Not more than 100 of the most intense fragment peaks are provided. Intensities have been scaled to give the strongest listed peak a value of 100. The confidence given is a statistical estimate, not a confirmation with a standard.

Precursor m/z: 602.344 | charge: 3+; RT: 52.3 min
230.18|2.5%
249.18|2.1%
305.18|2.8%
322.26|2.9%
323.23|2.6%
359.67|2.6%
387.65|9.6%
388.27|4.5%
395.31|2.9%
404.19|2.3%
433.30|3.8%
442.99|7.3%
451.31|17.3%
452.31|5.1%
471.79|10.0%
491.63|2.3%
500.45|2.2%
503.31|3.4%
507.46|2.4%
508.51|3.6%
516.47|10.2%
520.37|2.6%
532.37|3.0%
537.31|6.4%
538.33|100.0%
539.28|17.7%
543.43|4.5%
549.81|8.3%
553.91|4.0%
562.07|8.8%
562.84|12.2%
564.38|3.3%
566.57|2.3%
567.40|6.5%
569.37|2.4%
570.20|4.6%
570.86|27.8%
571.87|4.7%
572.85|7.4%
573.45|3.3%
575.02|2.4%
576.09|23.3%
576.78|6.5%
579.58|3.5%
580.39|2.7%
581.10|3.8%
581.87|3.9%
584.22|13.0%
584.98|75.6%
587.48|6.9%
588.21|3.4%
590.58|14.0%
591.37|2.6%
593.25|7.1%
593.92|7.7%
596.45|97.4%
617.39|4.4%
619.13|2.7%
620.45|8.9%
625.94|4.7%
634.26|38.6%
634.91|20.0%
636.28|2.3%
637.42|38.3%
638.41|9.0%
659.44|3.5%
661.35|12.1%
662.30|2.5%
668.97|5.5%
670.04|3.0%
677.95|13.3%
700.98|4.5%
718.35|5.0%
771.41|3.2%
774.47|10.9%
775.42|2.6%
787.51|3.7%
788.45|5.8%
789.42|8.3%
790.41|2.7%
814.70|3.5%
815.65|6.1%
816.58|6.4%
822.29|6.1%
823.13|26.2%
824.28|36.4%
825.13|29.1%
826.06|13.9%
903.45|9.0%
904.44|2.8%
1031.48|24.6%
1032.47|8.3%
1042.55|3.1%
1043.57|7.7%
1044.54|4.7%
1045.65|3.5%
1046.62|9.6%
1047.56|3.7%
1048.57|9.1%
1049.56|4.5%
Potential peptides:
#1 [TMTpro]-NLEGANQHVSK[TMTpro], probability 0.99
Modified residues: a TMTpro tag on the N-terminus and a TMTpro tag on K11 | Elemental formula: C65[13C]14H131N19[15N]4O24 | Calculated monoisotopic mass: 1804.0088 Da | Explained intensity: 52% | Bond coverage: 9 of 10 | Source protein: ATP-dependent RNA helicase DDX42 (DDX42, Q86XP3) | Position in protein: 616-626 | Measured neutral mass: 1804.010 Da | Order not fixed by the main ion series: N1-L2
What each peak is:
387.65  y4^2
433.30  y1-18
451.31  y1
516.47  b7^2
520.37  y2-18
532.37  b2
538.33  y2
539.28  y2 13C
572.85  y8^2
584.98  b8^2
596.45  p-18^3
620.45  y3-17
634.26  b9^2
637.42  y3
638.41  y3 13C
661.35  b3
662.30  b3 13C
677.95  b10^2
718.35  b4
774.47  y4
775.42  y4 13C
789.42  b5
790.41  b5 13C
903.45  b6
904.44  b6 13C
1031.48  b7
1032.47  b7 13C

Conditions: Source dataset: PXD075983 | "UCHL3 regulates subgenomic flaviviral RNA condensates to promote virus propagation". organism=Homo sapiens. The sample: strain: HEK293; material: streptavidin pulldown of cell lysate; extract: biotinylated proteins (BASU proximity labelling, streptavidin enrichment); mixed conditions: ZIKV sfRNA-BoxB or control RNA motif, Zika virus or mock infection. Proteolysis: trypsin. Spectra from Q Exactive HF, fragmentation method CID. Fragments were measured at unit resolution, so match them within 0.5 m/z.